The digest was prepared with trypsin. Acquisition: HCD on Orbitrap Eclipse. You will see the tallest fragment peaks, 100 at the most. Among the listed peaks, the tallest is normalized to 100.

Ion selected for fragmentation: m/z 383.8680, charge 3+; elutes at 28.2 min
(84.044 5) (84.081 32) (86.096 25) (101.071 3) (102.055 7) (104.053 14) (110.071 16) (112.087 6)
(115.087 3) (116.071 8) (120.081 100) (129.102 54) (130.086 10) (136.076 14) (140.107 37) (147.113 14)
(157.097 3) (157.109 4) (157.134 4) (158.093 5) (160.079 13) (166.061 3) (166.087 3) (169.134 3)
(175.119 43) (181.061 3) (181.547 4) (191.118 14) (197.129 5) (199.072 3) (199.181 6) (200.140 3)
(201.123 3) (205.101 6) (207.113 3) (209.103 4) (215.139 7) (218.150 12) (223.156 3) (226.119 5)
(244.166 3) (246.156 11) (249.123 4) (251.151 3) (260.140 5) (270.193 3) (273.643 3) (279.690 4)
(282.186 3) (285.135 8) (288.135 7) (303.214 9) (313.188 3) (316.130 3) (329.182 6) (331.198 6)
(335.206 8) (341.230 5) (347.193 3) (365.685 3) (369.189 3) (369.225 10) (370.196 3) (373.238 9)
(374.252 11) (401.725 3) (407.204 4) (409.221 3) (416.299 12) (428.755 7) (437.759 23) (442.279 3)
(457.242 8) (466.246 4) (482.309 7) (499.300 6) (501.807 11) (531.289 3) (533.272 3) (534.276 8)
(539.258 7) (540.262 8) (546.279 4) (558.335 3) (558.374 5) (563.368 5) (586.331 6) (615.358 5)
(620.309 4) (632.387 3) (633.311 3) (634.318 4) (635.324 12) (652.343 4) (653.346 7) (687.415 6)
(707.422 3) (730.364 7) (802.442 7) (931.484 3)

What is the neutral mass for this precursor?
The calculation (m/z − 1.00728) × 3 returns 1148.582 Da.

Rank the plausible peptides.
AFEDEK(+56.03)KAR
Confidence in the match: 85%

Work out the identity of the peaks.
m/z 84.044: imm. E-H2O
m/z 84.081: imm. K-NH3
m/z 102.055: imm. E
m/z 112.087: imm. R-NH3
m/z 120.081: imm. F
m/z 157.109: y1-H2O
m/z 158.093: y1-NH3
m/z 175.119: y1
m/z 191.118: a2
m/z 246.156: y2
m/z 279.690: y4 2+
m/z 335.206: y5-H2O 2+
m/z 374.252: y3
m/z 401.725: y6 2+
m/z 457.242: y7-H2O 2+
m/z 466.246: y7 2+
m/z 558.374: y4
m/z 687.415: y5
m/z 802.442: y6
m/z 931.484: y7

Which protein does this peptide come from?
Proliferation-associated protein 2G4 (PA2G4, Q9UQ80, Homo sapiens), residues 282 to 290.

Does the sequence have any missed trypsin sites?
Yes: after K7 (1 in all).

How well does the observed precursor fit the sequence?
The expected m/z is 383.8681, making the error -0.4 ppm.